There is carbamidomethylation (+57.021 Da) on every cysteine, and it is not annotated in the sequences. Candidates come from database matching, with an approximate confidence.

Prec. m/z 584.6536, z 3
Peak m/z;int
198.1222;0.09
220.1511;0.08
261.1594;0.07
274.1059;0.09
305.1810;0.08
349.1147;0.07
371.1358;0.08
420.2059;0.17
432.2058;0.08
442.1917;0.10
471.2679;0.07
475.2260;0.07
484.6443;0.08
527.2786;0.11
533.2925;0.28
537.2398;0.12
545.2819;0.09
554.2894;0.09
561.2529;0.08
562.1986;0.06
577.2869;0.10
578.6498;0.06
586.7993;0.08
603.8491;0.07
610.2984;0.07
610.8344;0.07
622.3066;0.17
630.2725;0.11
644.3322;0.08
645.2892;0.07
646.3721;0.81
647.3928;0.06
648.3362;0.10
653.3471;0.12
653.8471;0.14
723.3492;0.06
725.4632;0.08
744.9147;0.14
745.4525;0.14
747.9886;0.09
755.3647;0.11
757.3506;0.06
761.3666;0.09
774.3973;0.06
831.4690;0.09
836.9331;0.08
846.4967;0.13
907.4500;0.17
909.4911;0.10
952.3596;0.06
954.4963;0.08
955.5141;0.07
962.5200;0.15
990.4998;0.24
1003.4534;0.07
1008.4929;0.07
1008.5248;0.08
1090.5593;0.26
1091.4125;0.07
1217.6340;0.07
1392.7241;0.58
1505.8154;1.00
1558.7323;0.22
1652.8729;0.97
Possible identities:
- VFLSSKEDTVLLDSAK [0.99]
Modified residues: none | Calculated mass: 1750.9353 Da | Share of listed intensity explained: 54% | Protein: Uncharacterized protein (SAMN05444388_12331, A0A1M5W4S8) | Location: 18-33 | Neutral mass: 1750.939 Da
Ion assignments: 261.1594 int FL | 305.1810 y3 | 420.2059 y4 | 432.2058 int SSKE | 533.2925 y5 | 545.2819 b10-NH3++ | 578.6498 prec-H2O+++ | 644.3322 y12-H2O++ | 646.3721 y6 | 653.3471 y12++ | 653.8471 y12++ M+1 | 745.4525 y7 | 774.3973 b7-NH3 | 846.4967 y8 | 1090.5593 y10 | 1392.7241 y13 | 1505.8154 y14 | 1652.8729 y15

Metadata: The origin of the sample is Flavobacterium johnsoniae. Recorded for this sample: medium: CYE medium. The protease used was trypsin. Spectrometer: timsTOF Pro.